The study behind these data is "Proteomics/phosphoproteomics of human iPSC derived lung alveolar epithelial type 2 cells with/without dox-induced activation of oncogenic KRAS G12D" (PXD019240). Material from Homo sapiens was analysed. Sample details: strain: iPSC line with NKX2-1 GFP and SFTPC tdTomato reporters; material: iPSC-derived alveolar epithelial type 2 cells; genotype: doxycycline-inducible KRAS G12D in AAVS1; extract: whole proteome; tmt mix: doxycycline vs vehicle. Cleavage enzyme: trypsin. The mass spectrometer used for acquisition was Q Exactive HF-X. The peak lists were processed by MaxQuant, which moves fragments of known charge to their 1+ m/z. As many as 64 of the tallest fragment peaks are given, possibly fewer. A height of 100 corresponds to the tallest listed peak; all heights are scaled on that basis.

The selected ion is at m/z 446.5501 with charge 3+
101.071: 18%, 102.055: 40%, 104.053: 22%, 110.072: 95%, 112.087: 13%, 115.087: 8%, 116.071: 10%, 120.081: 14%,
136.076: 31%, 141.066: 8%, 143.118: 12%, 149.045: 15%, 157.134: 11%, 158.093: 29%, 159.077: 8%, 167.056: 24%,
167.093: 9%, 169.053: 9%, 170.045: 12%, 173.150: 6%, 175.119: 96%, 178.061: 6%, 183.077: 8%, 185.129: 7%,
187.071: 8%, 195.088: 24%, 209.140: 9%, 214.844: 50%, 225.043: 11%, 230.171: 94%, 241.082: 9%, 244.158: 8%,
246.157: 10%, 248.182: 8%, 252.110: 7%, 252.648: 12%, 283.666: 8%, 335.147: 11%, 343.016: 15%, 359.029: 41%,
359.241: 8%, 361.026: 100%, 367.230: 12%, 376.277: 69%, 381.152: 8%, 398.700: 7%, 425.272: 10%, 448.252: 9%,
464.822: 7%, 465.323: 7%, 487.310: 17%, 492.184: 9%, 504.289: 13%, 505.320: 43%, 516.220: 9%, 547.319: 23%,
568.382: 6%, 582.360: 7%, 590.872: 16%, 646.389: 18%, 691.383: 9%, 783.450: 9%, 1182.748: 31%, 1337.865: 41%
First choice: GHGTYMGEEK[TMT6plex]
Chance of being right: 99%
Modifications: a TMT 6/10/11-plex tag on K10
Monoisotopic mass: 1336.6284 Da
Share of listed intensity explained: 37%
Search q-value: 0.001
From protein: Exosome complex component RRP4 (EXOSC2, Q13868)
Residues: 42-51
Organism: Homo sapiens
Order not shown by the fragments: G1-H2, T4-Y5, G7-E8
Ions assigned: immonium H at 110.072, whole tag at 230.171, y1 at 376.277, y2 at 505.320, immonium E at 102.055, immonium Y at 136.076, b2 at 195.088, immonium M at 104.053, y2-H2O at 487.310, b4-H2O at 335.147, a2 at 167.093, b5 at 516.220, y4 at 691.383, y2-H2O²⁺ at 244.158, b3 at 252.110